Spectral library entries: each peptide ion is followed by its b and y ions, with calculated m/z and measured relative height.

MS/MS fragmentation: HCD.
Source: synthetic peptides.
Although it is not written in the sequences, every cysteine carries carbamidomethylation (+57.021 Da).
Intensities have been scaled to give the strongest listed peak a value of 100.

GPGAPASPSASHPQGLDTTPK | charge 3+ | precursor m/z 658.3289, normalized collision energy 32
147.113; 6.6 y1
155.081; 25.2 b2
212.103; 81.3 b3
244.166; 67.3 y2
283.140; 69.9 b4
345.213; 8.7 y3
380.193; 3.7 b5
446.261; 18.0 y4
451.230; 2.8 b6
478.756; 7.0 y9++
509.241; 3.4 b12++
547.285; 2.0 y10++
561.288; 8.9 y5
621.797; 0.9 b14++
635.315; 2.4 b8
669.836; 3.3 y13++
718.362; 46.3 y14++
731.393; 4.8 y7
761.878; 39.1 y15++
793.384; 0.3 b10
797.397; 20.3 y16++
814.887; 2.6 b18++
845.923; 100.0 y17++
859.452; 4.4 y8
865.411; 0.9 b19++
881.442; 2.7 y18++
909.953; 4.1 y19++
956.505; 35.4 y9
1017.475; 7.3 b12
1093.564; 3.8 y10
1180.596; 3.8 y11
1338.665; 0.6 y13
1435.718; 8.4 y14
1522.750; 1.9 y15

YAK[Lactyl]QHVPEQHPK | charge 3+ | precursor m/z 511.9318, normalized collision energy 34
147.113; 7.0 y1
235.108; 10.0 b2
244.166; 41.7 y2
350.674; 17.5 b5++
368.193; 9.3 y6++
381.224; 7.6 y3
435.224; 8.3 b3
486.257; 13.1 y8++
509.283; 8.5 y4
638.326; 6.5 y5
650.344; 14.3 y10++
685.862; 14.0 y11++
700.341; 29.5 b5
735.378; 100.0 y6
799.410; 11.5 b6
834.447; 7.1 y7
971.506; 7.9 y8

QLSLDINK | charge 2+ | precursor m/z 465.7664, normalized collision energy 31
147.113; 46.4 y1
242.150; 13.1 b2
245.137; 2.9 y4++
261.156; 74.7 y2
301.679; 3.6 y5++
329.182; 4.0 b3
345.195; 9.3 y6++
374.240; 39.3 y3
401.737; 0.1 y7++
442.266; 1.2 b4
489.267; 89.1 y4
557.293; 4.6 b5
602.351; 28.4 y5
670.377; 1.3 b6
689.383; 100.0 y6
784.420; 3.6 b7
802.467; 10.9 y7

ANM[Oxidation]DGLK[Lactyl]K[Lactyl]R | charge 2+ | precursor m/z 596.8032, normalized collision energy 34
175.119; 53.7 y1
186.087; 26.5 b2
333.123; 8.8 b3
344.721; 1.6 y4++
373.232; 2.1 y5++
375.235; 58.6 y2
430.745; 1.5 y6++
448.150; 3.1 b4
504.263; 9.1 y7++
505.171; 2.4 b5
561.285; 6.3 y8++
575.351; 91.0 y3
618.255; 2.0 b6
688.435; 27.6 y4
745.457; 100.0 y5
818.371; 1.2 b7
860.484; 96.8 y6
1007.519; 25.0 y7
1018.487; 3.1 b8
1121.562; 1.6 y8

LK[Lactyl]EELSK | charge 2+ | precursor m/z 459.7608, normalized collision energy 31
147.113; 29.0 y1
234.145; 51.7 y2
286.650; 0.1 b4++
314.207; 45.4 b2
343.192; 0.8 b5++
347.229; 19.7 y3
386.708; 0.8 b6++
403.219; 17.5 y6++
443.250; 13.0 b3
476.271; 16.8 y4
572.293; 22.2 b4
605.314; 100.0 y5
685.377; 3.5 b5
772.409; 0.9 b6
805.430; 83.1 y6

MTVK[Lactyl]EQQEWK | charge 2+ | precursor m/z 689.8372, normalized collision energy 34
147.113; 43.4 y1
233.095; 37.9 b2
333.192; 33.0 y2
462.235; 12.0 y3
524.259; 11.6 y7++
532.280; 4.8 b4
590.293; 16.3 y4
718.352; 34.0 y5
847.394; 85.1 y6
1047.510; 100.0 y7
1146.579; 42.1 y8
1247.627; 14.3 y9

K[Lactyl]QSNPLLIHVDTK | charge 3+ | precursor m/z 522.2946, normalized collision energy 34
147.113; 100.0 y1
182.097; 42.3 y3++
248.160; 64.6 y2
329.182; 29.2 b2
462.256; 16.8 y4
530.257; 77.5 b4
599.315; 42.2 y5
712.399; 39.9 y6
740.394; 21.2 b6
1035.620; 19.5 y9

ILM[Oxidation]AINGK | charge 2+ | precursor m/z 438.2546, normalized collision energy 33
147.113; 25.1 y1
204.134; 21.4 y2
216.134; 1.9 y4++
227.175; 29.4 b2
318.177; 82.7 y3
325.171; 4.5 y6++
374.211; 6.2 b3
381.713; 17.9 y7++
431.261; 31.0 y4
445.248; 4.6 b4
502.298; 79.5 y5
649.334; 100.0 y6
762.418; 32.6 y7

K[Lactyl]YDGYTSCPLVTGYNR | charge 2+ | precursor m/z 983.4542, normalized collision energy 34
175.119; 42.3 y1
289.162; 13.1 y2
364.187; 34.9 b2
452.225; 13.2 y3
479.214; 37.5 b3
509.247; 36.4 y4
536.235; 20.9 b4
610.294; 97.1 y5
709.363; 29.2 y6
919.500; 100.0 y8
1487.695; 7.9 y13

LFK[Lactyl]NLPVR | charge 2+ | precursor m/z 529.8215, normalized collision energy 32
175.119; 53.8 y1
261.160; 24.5 b2
274.187; 5.4 y2
371.240; 52.9 y3
399.745; 10.1 y6++
461.276; 19.1 b3
473.279; 21.9 y7++
484.324; 21.6 y4
575.319; 7.3 b4
598.367; 88.4 y5
688.403; 4.7 b5
798.483; 100.0 y6
945.552; 35.4 y7

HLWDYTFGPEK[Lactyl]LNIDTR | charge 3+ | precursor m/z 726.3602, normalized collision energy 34
175.119; 46.6 y1
251.150; 30.3 b2
276.167; 100.0 y2
391.194; 17.1 y3
437.230; 6.0 b3
504.278; 12.2 y4
552.257; 19.8 b4
579.312; 16.5 y9++
618.321; 56.0 y5
715.320; 20.0 b5
731.405; 70.9 y6
816.367; 21.1 b6
931.521; 39.1 y7
963.436; 21.4 b7
1020.457; 15.7 b8
1060.563; 19.5 y8
1157.616; 25.0 y9
1214.638; 25.5 y10
1246.553; 10.5 b10
1361.706; 6.0 y11